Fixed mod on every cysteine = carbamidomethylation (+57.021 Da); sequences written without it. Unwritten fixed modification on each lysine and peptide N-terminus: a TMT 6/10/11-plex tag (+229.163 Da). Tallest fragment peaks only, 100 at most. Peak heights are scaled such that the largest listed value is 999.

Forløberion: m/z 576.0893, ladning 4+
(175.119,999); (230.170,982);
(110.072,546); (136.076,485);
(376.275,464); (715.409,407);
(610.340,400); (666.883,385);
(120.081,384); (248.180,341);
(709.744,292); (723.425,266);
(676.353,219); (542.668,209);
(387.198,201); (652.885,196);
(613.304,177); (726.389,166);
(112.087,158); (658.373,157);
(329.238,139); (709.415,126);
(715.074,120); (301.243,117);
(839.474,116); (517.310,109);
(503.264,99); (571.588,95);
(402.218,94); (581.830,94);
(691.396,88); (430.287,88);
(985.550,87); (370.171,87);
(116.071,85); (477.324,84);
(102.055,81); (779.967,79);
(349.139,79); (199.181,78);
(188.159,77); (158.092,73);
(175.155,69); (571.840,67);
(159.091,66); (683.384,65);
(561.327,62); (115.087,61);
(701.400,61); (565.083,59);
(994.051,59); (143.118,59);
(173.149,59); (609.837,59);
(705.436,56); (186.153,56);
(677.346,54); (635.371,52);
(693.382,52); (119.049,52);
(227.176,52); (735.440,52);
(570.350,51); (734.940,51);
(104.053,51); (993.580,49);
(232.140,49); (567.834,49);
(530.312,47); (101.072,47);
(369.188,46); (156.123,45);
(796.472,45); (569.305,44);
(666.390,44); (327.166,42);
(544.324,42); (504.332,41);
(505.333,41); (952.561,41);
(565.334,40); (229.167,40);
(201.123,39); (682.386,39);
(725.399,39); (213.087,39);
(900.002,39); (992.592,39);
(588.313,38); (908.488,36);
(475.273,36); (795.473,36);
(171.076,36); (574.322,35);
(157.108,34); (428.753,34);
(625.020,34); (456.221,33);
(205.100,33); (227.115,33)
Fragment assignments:
175.119	y1
230.170	whole tag
610.340	b7^2
666.883	b8^2
709.744	b15^3
723.425	b9^2
676.353	b4
542.668	y12^3
387.198	y3
613.304	y5-17
726.389	y6-17
112.087	immonium R-17
658.373	y15^3
329.238	b1
301.243	a1
839.474	y7-17
517.310	b5^2
571.588	precursor-18^4
581.830	b6^2
430.287	b2
370.171	y3-17
102.055	immonium E
779.967	b10^2
158.092	y1-17
571.840	precursor-18^4+i
561.327	b3
570.350	y10^2
104.053	immonium M
369.188	y3-18
952.561	y8-17
725.399	y6-18
157.108	y1-18
428.753	y7^2
456.221	int(SRPD)
Best hit: VTMDKEGLLLLSRPDR
Chance of being right: 0.99
Modified residues: only the fixed ones | Chemical formula: C95[13C]8H179N25[15N]2O29S | Calculated mass: 2300.3292 Da | Mass error: -0.5 ppm | Explained intensity: 50% | Cleavages seen: 12 of 15 | Taxon: Bos taurus | Observed mass: 2300.328 Da | Order not fixed by the main ion series: L11-R13, P14-D15

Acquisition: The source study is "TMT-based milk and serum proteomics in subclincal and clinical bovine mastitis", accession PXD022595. The sample was obtained from Bos taurus. Conditions of this sample: material: serum. The proteins underwent trypsin digestion. Run on Q Exactive.